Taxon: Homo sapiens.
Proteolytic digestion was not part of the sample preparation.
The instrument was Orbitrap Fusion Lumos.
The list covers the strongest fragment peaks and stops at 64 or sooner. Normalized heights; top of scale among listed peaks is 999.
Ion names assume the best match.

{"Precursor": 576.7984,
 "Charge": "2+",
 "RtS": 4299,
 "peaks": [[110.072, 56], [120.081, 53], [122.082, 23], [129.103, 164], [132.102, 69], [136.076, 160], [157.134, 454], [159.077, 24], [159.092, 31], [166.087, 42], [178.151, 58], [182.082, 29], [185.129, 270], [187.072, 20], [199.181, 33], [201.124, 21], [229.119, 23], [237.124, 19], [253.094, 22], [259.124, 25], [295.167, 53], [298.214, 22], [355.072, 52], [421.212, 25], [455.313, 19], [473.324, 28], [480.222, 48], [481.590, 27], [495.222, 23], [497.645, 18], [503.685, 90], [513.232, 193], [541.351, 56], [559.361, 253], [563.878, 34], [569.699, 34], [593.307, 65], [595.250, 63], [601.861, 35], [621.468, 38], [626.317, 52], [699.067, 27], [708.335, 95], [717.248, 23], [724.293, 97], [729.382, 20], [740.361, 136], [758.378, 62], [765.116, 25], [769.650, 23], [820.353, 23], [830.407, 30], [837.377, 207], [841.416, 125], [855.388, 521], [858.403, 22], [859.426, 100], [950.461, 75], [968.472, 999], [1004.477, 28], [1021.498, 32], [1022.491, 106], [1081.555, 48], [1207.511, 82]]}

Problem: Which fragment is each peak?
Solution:
imm(H)	110.072
y(1)	132.102
a(2)	157.134
b(2)	185.129
internal LD-CO	201.124
internal LD	229.119
internal HD	253.094
b(3)	298.214
internal DNLH	480.222
y(4)-H2O	495.222
y(4)	513.232
y(5)	626.317
y(6)	740.361
y(7)-H2O	837.377
y(7)	855.388
y(8)-H2O	950.461
y(8)	968.472
b(9)-NH3	1004.477
b(9)	1021.498
y(9)	1081.555

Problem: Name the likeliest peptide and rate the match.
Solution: ALLDNLHDEL
Est. probability: 99%

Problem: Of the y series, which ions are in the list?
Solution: y1, y4, y5, y6, y7, y8 and y9.

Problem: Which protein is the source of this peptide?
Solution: Rap1 GTPase-activating protein 2 (RAP1GAP2, Q684P5), residues 459 to 468.